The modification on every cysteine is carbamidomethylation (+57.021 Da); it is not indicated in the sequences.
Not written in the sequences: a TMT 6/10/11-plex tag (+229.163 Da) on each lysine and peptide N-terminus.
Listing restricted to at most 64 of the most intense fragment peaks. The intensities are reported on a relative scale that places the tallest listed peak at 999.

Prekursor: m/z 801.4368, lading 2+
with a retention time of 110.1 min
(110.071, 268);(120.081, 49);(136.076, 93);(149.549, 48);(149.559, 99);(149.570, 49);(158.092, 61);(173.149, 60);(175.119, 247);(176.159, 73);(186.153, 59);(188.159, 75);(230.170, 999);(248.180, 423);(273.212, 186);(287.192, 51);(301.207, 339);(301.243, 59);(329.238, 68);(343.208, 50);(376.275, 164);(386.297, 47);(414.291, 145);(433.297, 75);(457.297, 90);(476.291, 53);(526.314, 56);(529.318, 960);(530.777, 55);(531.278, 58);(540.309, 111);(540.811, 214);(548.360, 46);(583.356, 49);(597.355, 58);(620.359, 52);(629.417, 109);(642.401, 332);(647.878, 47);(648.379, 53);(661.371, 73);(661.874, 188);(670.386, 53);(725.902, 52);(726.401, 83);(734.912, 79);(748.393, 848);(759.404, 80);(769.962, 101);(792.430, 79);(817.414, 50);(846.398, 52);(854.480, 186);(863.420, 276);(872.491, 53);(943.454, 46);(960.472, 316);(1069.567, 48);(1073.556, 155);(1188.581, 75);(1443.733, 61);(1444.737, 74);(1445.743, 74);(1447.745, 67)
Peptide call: AIDLPN[Deamidated]GASLSSAR [0.99]
PTMs: deamidation on N6
Molecular formula: C65[13C]4H117N18[15N]O24
Precursor error: -2.1 ppm
Neutral mass: 1600.859 Da
Order not shown by the fragments: G7-S9, L10-A13
Peaks accounted for: whole tag 230.170, b3 529.318, y8 748.393, b1 301.207, b4 642.401, y10 960.472, y9 863.420, y1 175.119, a1 273.212, b6 854.480, y11 1073.556, b2 414.291, prec-H2O++ 792.430, y12 1188.581, y1-NH3 158.092, y9-NH3 846.398, b9 1069.567, a2 386.297, y10-NH3 943.454

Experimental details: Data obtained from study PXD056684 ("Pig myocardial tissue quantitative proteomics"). Material from Sus scrofa domesticus was analysed. Sample conditions: strain: Large White; material: myocardial tissue. Protease: trypsin. Tandem mass spectra were obtained on Orbitrap Fusion by means of HCD fragmentation.